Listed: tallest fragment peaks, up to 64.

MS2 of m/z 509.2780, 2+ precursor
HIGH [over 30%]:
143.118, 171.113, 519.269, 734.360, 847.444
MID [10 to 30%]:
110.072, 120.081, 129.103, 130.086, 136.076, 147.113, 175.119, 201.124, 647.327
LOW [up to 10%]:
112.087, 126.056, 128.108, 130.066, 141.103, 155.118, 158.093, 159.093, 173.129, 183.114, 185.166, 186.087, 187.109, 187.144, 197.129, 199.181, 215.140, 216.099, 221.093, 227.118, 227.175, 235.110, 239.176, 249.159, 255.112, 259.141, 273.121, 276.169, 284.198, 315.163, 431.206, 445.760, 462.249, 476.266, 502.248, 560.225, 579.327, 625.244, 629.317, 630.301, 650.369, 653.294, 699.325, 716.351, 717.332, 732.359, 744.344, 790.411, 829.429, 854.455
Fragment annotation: 175.119 = y1 +R | 276.169 = y2 +T | 462.249 = y3 +W | 519.269 = y4 +G | 647.327 = y5 +Q | 734.360 = y6 +S | 847.444 = y7 +L | 171.113 = b2 +GI | 284.198 = b3 +L | 158.093 = y1-NH3 | 259.141 = y2-NH3 | 502.248 = y4-NH3 | 629.317 = y5-H2O | 630.301 = y5-NH3 | 315.163 = y5-H2O^2+ | 716.351 = y6-H2O | 717.332 = y6-NH3 | 829.429 = y7-H2O | 143.118 = a2 | 173.129 = LS-CO internal | 183.114 = LS-H2O internal | 186.087 = QG internal | 199.181 = IL-CO internal | 201.124 = LS internal | 216.099 = SQ internal | 227.175 = IL internal | 273.121 = SQG internal | 112.087 = imm R-NH3 | 159.093 = imm W
Sequence: GILSQGWTR
Match confidence: 99%
PTMs: none | Formula: C45H72N14O13 | Mass error: +1.1 ppm | Explained intensity: 69% | Backbone bonds with an ion: 7 of 8 | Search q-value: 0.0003 | From protein: Protein RER1 (A0A8R1WIH0) | Position in protein: 15-23 | Species: Bombyx mori

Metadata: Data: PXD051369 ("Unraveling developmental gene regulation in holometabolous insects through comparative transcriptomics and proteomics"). The origin of the sample is Bombyx mori. Sample conditions: material: whole animal; time: pupa, day 3 post-pupation; stage: pupa. The protein sample was treated with trypsin for digestion. Recorded with HCD fragmentation (instrument: Orbitrap Exploris 480).